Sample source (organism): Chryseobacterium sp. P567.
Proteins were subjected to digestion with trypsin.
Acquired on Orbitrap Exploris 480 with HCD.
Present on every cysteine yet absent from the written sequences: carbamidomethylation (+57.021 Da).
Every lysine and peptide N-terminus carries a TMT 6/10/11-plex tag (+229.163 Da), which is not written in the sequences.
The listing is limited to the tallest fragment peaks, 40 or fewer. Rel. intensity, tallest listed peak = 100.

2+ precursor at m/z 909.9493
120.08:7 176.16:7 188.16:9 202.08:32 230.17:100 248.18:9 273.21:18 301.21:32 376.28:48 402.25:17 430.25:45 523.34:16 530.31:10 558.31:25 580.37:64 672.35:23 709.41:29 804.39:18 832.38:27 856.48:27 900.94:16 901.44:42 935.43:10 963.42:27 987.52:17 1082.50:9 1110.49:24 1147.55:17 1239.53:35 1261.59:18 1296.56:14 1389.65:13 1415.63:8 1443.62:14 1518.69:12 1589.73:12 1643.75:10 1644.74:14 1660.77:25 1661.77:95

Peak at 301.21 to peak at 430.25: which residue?
With a residue mass of 129.04, glutamate (E) matches the gap of 129.04.

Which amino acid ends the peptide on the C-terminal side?
K (lysine).

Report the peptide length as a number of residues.
Its length is 11 residues.

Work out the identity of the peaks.
376.28 y1 +K
523.34 y2 +F
580.37 y3 +G
709.41 y4 +E
856.48 y5 +F
987.52 y6 +M
1147.55 y7 +C
1261.59 y8 +N
1389.65 y9 +Q
1518.69 y10 +E
301.21 b1 +A
430.25 b2 +E
558.31 b3 +Q
672.35 b4 +N
832.38 b5 +C
963.42 b6 +M
1110.49 b7 +F
1239.53 b8 +E
1296.56 b9 +G
1443.62 b10 +F
273.21 a1
402.25 a2
530.31 a3
804.39 a5
935.43 a6
1082.50 a7
1415.63 a10
900.94 precursor-H2O(2+)
901.44 precursor-NH3(2+)
120.08 immonium F
230.17 whole tag

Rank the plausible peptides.
AEQNCMFEGFK
Estimated confidence: confident

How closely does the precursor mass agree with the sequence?
m/z (calc) = 909.9496; error = -0.3 ppm.

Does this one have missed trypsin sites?
None.